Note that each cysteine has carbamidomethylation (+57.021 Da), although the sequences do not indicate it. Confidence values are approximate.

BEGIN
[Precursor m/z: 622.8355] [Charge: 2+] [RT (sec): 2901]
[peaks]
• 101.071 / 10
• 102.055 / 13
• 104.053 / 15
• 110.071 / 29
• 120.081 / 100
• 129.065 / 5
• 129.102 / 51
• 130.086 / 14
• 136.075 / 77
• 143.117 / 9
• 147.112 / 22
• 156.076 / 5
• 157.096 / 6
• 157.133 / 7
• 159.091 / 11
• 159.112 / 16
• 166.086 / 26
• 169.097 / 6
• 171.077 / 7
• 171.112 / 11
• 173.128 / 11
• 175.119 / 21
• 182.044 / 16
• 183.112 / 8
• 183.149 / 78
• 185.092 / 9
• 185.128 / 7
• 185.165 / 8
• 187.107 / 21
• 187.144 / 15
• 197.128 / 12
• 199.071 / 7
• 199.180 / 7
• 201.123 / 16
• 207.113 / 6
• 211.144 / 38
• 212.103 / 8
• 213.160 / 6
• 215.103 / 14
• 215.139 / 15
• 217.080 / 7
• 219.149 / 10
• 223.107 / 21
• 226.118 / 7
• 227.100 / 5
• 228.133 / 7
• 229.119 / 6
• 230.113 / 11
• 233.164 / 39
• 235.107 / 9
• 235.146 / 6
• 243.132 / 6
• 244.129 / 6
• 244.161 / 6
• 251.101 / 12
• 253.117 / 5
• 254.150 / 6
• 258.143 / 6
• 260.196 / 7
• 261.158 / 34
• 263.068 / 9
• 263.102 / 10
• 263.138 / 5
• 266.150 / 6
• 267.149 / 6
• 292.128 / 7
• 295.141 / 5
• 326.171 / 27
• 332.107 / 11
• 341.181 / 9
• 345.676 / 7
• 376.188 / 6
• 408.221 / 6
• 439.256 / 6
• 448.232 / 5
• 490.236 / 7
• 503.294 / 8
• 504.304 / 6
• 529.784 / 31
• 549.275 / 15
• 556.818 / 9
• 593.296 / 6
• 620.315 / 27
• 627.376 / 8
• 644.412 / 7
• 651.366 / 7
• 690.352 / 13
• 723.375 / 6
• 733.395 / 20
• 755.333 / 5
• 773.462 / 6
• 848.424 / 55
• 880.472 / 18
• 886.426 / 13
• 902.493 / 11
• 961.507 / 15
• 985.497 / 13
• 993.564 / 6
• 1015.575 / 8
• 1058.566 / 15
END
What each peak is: 848.424 (y7+) | 529.784 (y9++) | 620.315 (y5+) | 187.107 (b2+) | 175.119 (y1+) | 733.395 (y6+) | 159.112 (a2+) | 549.275 (y4+) | 961.507 (y8+) | 1058.566 (y9+) | 159.091 (imm W) | 169.097 (b2-H2O+) | 266.150 (b3-H2O+) | 448.232 (y3+)
Peptide call: VSPIDLATSWR - confident, 99%
Modifications: none
Formula: C56H89N15O17
Intensity explained: 18%
Bond coverage: 8 of 10
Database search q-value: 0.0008
Neutral mass: 1243.656 Da
Residues whose order the peaks leave open: V1-S2, S9-W10

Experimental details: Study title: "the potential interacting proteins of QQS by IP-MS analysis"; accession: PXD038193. Origin (species): Arabidopsis thaliana. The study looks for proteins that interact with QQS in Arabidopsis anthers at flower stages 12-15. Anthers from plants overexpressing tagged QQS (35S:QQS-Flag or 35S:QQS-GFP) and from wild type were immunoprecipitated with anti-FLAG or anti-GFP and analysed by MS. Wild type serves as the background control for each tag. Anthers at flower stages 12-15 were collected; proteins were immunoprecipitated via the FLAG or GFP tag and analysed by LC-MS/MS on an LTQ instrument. Experimental condition: material: anthers; time: flower stage 12-15; genotype: QQS overexpression (35S:QQS-Flag); extract: anti-FLAG immunoprecipitation. The protein sample was treated with trypsin for digestion. Acquisition details: instrument LTQ, fragmentation HCD.